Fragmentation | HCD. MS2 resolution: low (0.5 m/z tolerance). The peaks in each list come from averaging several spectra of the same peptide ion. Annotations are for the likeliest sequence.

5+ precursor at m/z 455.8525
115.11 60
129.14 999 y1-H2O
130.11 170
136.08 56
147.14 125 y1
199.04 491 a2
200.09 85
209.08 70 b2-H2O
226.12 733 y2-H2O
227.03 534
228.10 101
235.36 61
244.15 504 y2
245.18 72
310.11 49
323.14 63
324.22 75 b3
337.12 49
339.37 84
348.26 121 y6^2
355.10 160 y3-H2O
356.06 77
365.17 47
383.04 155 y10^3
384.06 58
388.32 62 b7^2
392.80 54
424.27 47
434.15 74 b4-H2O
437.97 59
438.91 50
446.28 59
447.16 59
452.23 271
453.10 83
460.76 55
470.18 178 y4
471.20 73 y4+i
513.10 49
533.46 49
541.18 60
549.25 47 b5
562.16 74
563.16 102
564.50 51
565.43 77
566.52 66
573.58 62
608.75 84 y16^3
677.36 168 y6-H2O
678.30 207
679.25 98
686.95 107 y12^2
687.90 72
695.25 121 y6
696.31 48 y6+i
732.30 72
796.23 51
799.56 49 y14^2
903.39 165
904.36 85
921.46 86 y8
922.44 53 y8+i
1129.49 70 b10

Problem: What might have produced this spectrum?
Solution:
* PEPKPEPKPEPKPEPKPEPK 99%

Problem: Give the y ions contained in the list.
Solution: y1, y2, y4, y6, y8, y10, y12, y14 and y16.